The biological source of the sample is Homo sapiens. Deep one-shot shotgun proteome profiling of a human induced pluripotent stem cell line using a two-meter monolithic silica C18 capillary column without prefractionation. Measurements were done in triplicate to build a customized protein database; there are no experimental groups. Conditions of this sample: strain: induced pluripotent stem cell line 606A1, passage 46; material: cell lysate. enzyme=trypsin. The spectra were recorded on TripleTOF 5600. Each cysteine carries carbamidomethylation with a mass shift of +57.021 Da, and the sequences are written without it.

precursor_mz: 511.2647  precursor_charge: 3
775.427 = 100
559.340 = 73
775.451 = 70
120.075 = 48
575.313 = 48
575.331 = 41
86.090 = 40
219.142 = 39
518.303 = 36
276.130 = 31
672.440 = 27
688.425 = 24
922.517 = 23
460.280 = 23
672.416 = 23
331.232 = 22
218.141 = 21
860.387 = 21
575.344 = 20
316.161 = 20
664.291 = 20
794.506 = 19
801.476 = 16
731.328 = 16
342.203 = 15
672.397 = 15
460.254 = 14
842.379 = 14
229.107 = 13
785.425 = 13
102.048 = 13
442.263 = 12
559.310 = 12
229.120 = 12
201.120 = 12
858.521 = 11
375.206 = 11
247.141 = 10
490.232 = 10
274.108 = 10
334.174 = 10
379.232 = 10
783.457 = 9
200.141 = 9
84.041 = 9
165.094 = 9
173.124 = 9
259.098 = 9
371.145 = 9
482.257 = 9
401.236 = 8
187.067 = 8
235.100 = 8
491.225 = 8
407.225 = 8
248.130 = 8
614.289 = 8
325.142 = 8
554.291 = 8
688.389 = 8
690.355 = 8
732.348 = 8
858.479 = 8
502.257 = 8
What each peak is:
ion	m/z
y_3	331.232
y_4	460.280
y_5	559.340
y_6	672.440
y_7	801.476
y_7^2	401.236
y_8	858.479
b_2	276.130
b_3	375.206
b_4	490.232
b_7	731.328
b_8	860.387
y_2-H2O	200.141
y_2-NH3	201.120
y_4-H2O	442.263
y_7-H2O	783.457
b_8-H2O	842.379
int. EIV	342.203
What it could be:
- FQVDPSGEIVELAK (prob. 0.99)
Mods: none
Molecular formula: C69H110N16O23
Monoisotopic mass: 1530.7930 Da
Mass error: -13.5 ppm
Intensity explained: 28%
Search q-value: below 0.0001
Organism: Homo sapiens
Observed mass: 1530.772 Da
Order not fixed by the main ion series: F1-Q2, P5-S6, L12-K14